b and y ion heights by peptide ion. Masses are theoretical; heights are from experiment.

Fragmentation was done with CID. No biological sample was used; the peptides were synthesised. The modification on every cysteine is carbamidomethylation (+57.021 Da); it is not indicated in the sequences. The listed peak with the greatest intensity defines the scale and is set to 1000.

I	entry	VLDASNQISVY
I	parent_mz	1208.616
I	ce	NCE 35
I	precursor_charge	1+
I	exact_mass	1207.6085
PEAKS
600.299(14) "b6"
609.324(28) "y5"
728.357(139) "b7"
810.399(14) "y7"
841.441(486) "b8"
881.436(28) "y8"
928.473(139) "b9"
996.463(28) "y9"
1027.542(1000) "b10"

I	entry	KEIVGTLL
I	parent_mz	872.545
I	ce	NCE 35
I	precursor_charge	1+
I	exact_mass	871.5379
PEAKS
258.145(30) "b2"
371.229(120) "b3"
470.297(150) "b4"
502.324(60) "y5"
527.319(100) "b5"
615.408(40) "y6"
628.366(260) "b6"
741.451(1000) "b7"
744.450(20) "y7"

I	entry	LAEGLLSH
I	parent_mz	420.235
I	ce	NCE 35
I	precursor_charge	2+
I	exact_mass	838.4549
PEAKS
156.077(60) "y1"
185.128(480) "b2"
243.109(100) "y2"
314.171(140) "b3"
328.174(50) "y6++"
356.193(180) "y3"
363.693(30) "y7++"
371.193(70) "b4"
469.277(70) "y4"
484.277(90) "b5"
526.298(370) "y5"
597.361(50) "b6"
655.341(1000) "y6"
684.393(30) "b7"
726.378(130) "y7"

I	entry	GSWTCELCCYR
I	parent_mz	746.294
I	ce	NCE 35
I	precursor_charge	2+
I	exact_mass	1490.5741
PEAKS
331.140(20) "b3"
338.182(120) "y2"
386.167(30) "y5++"
432.188(140) "b4"
498.213(470) "y3"
530.704(50) "y7++"
581.228(260) "y8++"
592.218(70) "b5"
658.244(1000) "y4"
674.268(690) "y9++"
717.784(120) "y10++"
721.261(100) "b6"
771.328(530) "y5"
834.345(200) "b7"
900.370(430) "y6"
994.376(160) "b8"
1060.401(840) "y7"
1154.406(60) "b9"
1161.449(490) "y8"
1317.470(150) "b10"

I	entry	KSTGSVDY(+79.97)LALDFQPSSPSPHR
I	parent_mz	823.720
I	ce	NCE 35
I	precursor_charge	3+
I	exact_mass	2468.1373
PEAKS
409.231(50) "y3"
432.720(190) "y8++"
459.684(10) "b8++"
461.235(10) "b5"
496.263(20) "y4"
496.749(20) "y9++"
516.226(30) "b9++"
551.744(80) "b10++"
560.304(20) "b6"
570.283(40) "y10++"
593.315(210) "y5"
608.286(40) "b11++"
627.797(50) "y11++"
665.800(170) "b12++"
675.331(40) "b7"
680.347(110) "y6"
684.339(40) "y12++"
719.857(30) "y13++"
739.334(60) "b13++"
767.379(80) "y7"
776.399(30) "y14++"
803.363(70) "b14++"
851.890(10) "b15++"
864.432(1000) "y8"
897.914(30) "y15++"
918.360(60) "b8"
938.922(10) "b17++"
955.428(10) "y16++"
992.491(100) "y9"
1004.962(20) "y17++"
1031.444(90) "b9"
1048.478(10) "y18++"
1102.482(150) "b10"
1127.512(20) "y20++"
1139.559(50) "y10"
1148.020(50) "b21++"
1171.028(60) "y21++"
1215.566(110) "b11"
1254.586(30) "y11"
1330.593(130) "b12"
1477.661(40) "b13"
1605.720(60) "b14"

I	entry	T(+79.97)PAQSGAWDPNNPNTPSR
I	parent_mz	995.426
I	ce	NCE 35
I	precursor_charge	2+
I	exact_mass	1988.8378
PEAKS
359.204(180) "y3"
460.251(100) "y4"
478.170(20) "b4"
498.746(10) "y9++"
574.294(30) "y5"
671.347(670) "y6"
693.260(20) "b7"
713.329(10) "y13++"
756.845(10) "y14++"
785.390(150) "y7"
820.874(1000) "y15++"
856.393(130) "y16++"
879.340(50) "b8"
899.433(30) "y8"
904.919(100) "y17++"
996.486(110) "y9"
1111.513(440) "y10"
1205.462(30) "b11"
1297.592(220) "y11"
1319.505(120) "b12"
1368.629(70) "y12"
1425.651(90) "y13"
1512.683(140) "y14"
1530.601(20) "b14"
1631.649(40) "b15"
1640.741(120) "y15"